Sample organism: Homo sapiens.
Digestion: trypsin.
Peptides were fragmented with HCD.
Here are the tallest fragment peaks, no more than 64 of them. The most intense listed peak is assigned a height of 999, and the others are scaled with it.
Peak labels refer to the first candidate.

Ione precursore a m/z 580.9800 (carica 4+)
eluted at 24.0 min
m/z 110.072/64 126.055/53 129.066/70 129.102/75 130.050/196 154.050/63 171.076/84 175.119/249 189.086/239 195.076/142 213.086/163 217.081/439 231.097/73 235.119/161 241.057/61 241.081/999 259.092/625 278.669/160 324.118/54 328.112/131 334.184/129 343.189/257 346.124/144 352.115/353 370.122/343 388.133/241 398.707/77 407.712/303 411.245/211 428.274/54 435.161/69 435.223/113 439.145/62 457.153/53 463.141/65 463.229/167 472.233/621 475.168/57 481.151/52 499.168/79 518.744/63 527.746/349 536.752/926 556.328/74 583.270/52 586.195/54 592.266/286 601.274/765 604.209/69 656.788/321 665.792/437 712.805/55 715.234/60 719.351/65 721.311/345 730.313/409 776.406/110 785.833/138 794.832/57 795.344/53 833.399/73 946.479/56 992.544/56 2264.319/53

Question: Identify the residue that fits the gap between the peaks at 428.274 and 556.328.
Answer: Difference 128.054, in line with glutamine (Q) (residue mass 128.059).

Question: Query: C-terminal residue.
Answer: Residue: arginine (R).

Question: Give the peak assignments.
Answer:
y1 175.119
a2 189.086
b2 217.081
int(EE-CO) 231.097
int(EE-H2O) 241.081
int(EE) 259.092
y4 2+ 278.669
b3-H2O 328.112
y5-H2O 2+ 334.184
y5 2+ 343.189
b3 346.124
int(EEE-H2O) 370.122
int(EEE) 388.133
y6-H2O 2+ 398.707
y6 2+ 407.712
y3-NH3 411.245
y3 428.274
b4-H2O 457.153
y7-H2O 2+ 463.229
y7 2+ 472.233
b4 475.168
y8-H2O 2+ 527.746
y8 2+ 536.752
y4 556.328
b5-H2O 586.195
y9-H2O 2+ 592.266
y9 2+ 601.274
b5 604.209
y10-H2O 2+ 656.788
y10 2+ 665.792
b6-H2O 715.234
y11-H2O 2+ 721.311
y11 2+ 730.313
y12-H2O 2+ 785.833
y12 2+ 794.832

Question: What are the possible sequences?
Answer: SEEEEEEEEEEEEEQPRR, secure, 99%

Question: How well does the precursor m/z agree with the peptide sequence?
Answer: theoretical_mz=580.9847; error=-8.2 ppm.